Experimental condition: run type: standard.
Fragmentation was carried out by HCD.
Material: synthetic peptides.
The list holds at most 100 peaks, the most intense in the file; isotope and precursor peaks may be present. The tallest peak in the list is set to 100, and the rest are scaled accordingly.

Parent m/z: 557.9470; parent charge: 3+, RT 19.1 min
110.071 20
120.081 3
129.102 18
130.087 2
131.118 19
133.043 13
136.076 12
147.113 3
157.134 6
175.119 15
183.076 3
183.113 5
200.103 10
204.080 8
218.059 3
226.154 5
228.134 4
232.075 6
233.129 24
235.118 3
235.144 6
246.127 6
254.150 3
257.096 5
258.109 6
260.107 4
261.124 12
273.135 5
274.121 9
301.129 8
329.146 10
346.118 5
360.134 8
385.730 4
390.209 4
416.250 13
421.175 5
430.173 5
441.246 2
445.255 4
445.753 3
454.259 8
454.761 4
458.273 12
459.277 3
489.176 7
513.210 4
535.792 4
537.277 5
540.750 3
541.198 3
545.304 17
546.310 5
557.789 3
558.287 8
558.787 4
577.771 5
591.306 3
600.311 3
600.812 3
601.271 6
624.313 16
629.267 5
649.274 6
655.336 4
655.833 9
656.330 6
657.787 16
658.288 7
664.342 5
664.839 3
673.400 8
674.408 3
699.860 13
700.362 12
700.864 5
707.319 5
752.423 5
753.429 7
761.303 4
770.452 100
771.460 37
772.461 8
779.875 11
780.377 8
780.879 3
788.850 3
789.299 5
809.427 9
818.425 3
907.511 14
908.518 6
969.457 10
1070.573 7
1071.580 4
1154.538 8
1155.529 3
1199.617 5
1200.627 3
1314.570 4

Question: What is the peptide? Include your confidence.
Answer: IC(cam)AQEYHPKSPVSR (secure)

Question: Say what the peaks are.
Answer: 110.071 [imm H] | 133.043 [imm C(cam)] | 136.076 [imm Y] | 175.119 [y1] | 200.103 [internal-AQ] | 204.080 [internal-C(cam)A-CO] | 226.154 [internal-PK] | 232.075 [internal-C(cam)A] | 235.118 [internal-HP] | 246.127 [a2] | 258.109 [internal-QE] | 273.135 [internal-YH-CO] | 274.121 [b2] | 301.129 [internal-YH] | 329.146 [internal-AQE] | 360.134 [internal-C(cam)AQ] | 385.730 [y7++] | 421.175 [internal-QEY] | 430.173 [internal-EYH] | 441.246 [y4-NH3] | 445.255 [y8-H2O++] | 445.753 [y8-H2O++ iso1] | 454.259 [y8++] | 454.761 [y8++ iso1] | 458.273 [y4] | 459.277 [y4 iso1] | 489.176 [internal-C(cam)AQE] | 535.792 [y9++] | 545.304 [y5] | 546.310 [y5 iso1] | 591.306 [y10-H2O++] | 600.311 [y10++] | 600.812 [y10++ iso1] | 655.336 [y11-H2O++] | 655.833 [y11-NH3++] | 656.330 [y11-NH3++ iso1] | 664.342 [y11++] | 664.839 [y11++ iso1] | 673.400 [y6] | 674.408 [y6 iso1] | 699.860 [y12++] | 700.362 [y12++ iso1] | 700.864 [y12++ iso2] | 753.429 [y7-NH3] | 770.452 [y7] | 771.460 [y7 iso1] | 772.461 [y7 iso2] | 779.875 [y13++] | 780.377 [y13++ iso1] | 780.879 [y13++ iso2] | 907.511 [y8] | 908.518 [y8 iso1] | 1070.573 [y9] | 1071.580 [y9 iso1] | 1199.617 [y10] | 1200.627 [y10 iso1]
Likely interfering peptide: PYVC(cam)GQC(cam)GKSFSQR, charge 3, m/z 558.59; its peaks: 261.124 [b2] | 390.209 [y3] | 537.277 [y4] | 624.313 [y5] | 809.427 [y7] | 969.457 [y8] | 1154.538 [y10] | 1314.570 [y11]